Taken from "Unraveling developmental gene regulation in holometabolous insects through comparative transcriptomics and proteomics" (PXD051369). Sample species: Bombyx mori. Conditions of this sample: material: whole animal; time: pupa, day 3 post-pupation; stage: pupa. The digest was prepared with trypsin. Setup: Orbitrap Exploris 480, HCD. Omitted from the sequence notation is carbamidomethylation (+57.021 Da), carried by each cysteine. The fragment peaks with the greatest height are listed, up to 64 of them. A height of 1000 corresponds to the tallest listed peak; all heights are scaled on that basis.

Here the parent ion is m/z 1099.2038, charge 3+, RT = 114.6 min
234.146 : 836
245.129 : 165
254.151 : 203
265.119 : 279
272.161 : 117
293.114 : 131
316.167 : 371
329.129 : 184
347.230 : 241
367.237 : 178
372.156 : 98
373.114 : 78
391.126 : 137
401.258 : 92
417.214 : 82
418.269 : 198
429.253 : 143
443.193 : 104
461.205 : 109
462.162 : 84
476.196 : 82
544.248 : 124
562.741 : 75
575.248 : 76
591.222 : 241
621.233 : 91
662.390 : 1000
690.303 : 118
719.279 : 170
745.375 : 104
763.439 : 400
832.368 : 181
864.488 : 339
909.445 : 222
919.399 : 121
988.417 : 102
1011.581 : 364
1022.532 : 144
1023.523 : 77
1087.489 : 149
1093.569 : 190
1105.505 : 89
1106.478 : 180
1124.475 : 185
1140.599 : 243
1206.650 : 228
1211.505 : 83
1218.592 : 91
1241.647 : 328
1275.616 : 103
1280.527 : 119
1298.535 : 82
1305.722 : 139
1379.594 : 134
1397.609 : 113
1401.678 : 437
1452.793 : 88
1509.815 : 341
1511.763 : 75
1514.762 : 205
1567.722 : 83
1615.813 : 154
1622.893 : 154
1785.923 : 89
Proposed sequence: EYPACFDQLSSVLGLTLCTEFTTPFAISK
P(correct): 0.99
Mods: only the fixed ones | Chemical formula: C149H227N33O47S2 | Theoretical neutral mass: 3294.5829 Da | Precursor error: +2.0 ppm | Share of listed intensity explained: 64% | Bonds covered: 20 of 28 | Neutral mass: 3294.590 Da
Identified fragments: 234.146 is y2; 245.129 is internal-PF; 254.151 is internal-GLT-H2O; 265.119 is a2; 272.161 is internal-GLT; 293.114 is b2; 316.167 is internal-PFA; 329.129 is internal-PAC; 347.230 is y3; 372.156 is b3-H2O; 417.214 is internal-TPFA; 418.269 is y4; 429.253 is internal-PFAI; 443.193 is b4-H2O; 461.205 is b4; 476.196 is internal-PACF; 591.222 is internal-PACFD; 621.233 is b5; 662.390 is y6; 763.439 is y7; 864.488 is y8; 1124.475 is b9; 1140.599 is y10; 1211.505 is b10; 1241.647 is y11; 1280.527 is b11-H2O; 1298.535 is b11; 1379.594 is b12-H2O; 1397.609 is b12; 1401.678 is y12; 1514.762 is y13; 1567.722 is b14; 1615.813 is y14; 1785.923 is y16